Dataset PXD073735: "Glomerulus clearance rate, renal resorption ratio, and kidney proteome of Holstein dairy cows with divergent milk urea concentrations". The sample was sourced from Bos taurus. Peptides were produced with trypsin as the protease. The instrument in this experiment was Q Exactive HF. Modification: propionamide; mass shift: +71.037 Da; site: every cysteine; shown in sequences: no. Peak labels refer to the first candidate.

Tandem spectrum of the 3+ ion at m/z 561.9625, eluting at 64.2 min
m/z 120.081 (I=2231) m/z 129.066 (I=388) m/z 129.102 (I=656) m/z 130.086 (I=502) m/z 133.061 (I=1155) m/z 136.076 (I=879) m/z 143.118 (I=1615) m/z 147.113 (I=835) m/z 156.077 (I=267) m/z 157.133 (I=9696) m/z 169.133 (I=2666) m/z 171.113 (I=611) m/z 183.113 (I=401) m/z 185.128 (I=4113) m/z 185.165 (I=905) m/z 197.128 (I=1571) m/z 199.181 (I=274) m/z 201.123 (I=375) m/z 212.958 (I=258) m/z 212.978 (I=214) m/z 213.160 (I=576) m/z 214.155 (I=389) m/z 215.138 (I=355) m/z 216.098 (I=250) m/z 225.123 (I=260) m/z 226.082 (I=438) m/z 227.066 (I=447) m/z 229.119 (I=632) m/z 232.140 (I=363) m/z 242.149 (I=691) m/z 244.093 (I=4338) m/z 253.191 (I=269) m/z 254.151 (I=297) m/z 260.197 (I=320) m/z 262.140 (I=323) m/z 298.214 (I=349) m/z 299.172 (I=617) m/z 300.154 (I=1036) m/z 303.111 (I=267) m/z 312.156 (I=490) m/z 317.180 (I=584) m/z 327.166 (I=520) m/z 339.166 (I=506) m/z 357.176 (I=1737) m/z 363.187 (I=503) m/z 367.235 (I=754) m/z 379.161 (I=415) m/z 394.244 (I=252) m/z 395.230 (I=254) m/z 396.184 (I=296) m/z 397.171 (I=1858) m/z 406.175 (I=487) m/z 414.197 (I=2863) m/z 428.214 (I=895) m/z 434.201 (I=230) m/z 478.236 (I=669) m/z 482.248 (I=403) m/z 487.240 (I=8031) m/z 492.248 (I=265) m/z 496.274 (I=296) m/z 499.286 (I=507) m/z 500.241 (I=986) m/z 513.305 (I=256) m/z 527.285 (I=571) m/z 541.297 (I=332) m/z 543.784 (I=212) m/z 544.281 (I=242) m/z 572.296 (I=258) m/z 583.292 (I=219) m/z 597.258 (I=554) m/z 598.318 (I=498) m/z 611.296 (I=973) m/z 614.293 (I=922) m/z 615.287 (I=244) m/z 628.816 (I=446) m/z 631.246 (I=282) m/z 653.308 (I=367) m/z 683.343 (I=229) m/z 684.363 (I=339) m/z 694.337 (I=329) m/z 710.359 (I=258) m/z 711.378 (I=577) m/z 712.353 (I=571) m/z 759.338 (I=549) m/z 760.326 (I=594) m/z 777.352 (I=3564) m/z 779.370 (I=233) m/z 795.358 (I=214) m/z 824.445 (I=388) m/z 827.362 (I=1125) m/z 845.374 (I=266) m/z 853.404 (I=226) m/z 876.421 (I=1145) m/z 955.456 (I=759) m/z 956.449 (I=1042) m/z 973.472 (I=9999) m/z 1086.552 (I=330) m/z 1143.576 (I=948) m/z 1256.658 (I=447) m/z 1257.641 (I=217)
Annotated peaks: 147.11 (y1), 262.14 (y2), 363.19 (y3), 500.24 (y4), 614.29 (y5), 777.35 (y6), 876.42 (y7), 973.47 (y8), 487.24 (y8^2), 1086.55 (y9), 543.78 (y9^2), 1143.58 (y10), 572.30 (y10^2), 1256.66 (y11), 185.13 (b2), 300.15 (b3), 428.21 (b4), 541.30 (b5), 598.32 (b6), 129.10 (y1-H2O), 130.09 (y1-NH3), 597.26 (y5-NH3), 759.34 (y6-H2O), 760.33 (y6-NH3), 955.46 (y8-H2O), 956.45 (y8-NH3), 478.24 (y8-H2O^2), 157.13 (a2), 513.31 (a5), 143.12 (internal-LG-CO), 169.13 (internal-PV-CO), 171.11 (internal-LG), 197.13 (internal-PV), 201.12 (internal-LD-CO), 214.16 (internal-QL-CO), 216.10 (internal-DQ-CO), 229.12 (internal-LD), 242.15 (internal-QL), 244.09 (internal-DQ), 299.17 (internal-QLG), 357.18 (internal-LDQ), 367.24 (internal-GIPV), 414.20 (internal-DQLG), 611.30 (internal-PVYNH), 136.08 (imm Y), 544.28 (y9^2 iso1)
Best match: ALDQLGIPVYNHTDK
Certainty: very high, 99%
Modifications: none
Elemental formula: C75H118N20O24
Theoretical neutral mass: 1682.8628 Da
Mass error: +1.7 ppm
Explained intensity: 75%
Backbone bonds with an ion: 13 of 14
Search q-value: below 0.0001
Precursor neutral mass: 1682.866 Da